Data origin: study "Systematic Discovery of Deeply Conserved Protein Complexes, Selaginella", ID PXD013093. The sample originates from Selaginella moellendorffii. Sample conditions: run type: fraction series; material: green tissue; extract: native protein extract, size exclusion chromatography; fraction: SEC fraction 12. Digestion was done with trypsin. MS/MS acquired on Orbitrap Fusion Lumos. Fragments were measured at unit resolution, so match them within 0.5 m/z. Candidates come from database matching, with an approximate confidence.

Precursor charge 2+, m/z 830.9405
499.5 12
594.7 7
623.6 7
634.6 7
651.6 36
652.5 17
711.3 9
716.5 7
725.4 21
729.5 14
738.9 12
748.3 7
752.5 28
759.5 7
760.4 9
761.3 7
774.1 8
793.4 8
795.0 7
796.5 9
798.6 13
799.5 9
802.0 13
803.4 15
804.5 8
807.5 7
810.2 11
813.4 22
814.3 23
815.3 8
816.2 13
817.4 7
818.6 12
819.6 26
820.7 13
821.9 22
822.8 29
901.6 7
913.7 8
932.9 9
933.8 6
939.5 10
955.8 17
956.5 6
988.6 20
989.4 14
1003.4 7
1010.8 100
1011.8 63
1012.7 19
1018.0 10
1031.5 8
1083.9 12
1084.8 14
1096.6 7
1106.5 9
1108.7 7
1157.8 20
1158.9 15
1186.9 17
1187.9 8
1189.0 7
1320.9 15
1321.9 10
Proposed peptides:
  VLQYFPAIDDPNIR (99%)
PTMs: none | Molecular formula: C77H117N19O22 | Bond coverage: 7 of 13 | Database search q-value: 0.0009 | Precursor neutral mass: 1659.866 Da | Residues the ladder does not order: V1-Q3, P11-R14
Peak assignments:
499.5 12 y4
594.7 7 none
623.6 7 a5
634.6 7 b5-NH3
651.6 36 b5
652.5 17 b5 iso1
711.3 9 none
716.5 7 none
725.4 21 none
729.5 14 y6
738.9 12 none
748.3 7 none
752.5 28 none
759.5 7 none
760.4 9 none
761.3 7 none
774.1 8 none
793.4 8 none
795.0 7 none
796.5 9 none
798.6 13 none
799.5 9 none
802.0 13 none
803.4 15 none
804.5 8 none
807.5 7 none
810.2 11 none
813.4 22 none
814.3 23 none
815.3 8 none
816.2 13 none
817.4 7 none
818.6 12 none
819.6 26 b7
820.7 13 b7 iso1
821.9 22 none
822.8 29 none
901.6 7 none
913.7 8 y8
932.9 9 none
933.8 6 none
939.5 10 none
955.8 17 none
956.5 6 none
988.6 20 none
989.4 14 none
1003.4 7 none
1010.8 100 y9
1011.8 63 y9 iso1
1012.7 19 none
1018.0 10 none
1031.5 8 none
1083.9 12 none
1084.8 14 none
1096.6 7 none
1106.5 9 none
1108.7 7 none
1157.8 20 y10
1158.9 15 y10 iso1
1186.9 17 none
1187.9 8 none
1189.0 7 none
1320.9 15 y11
1321.9 10 y11 iso1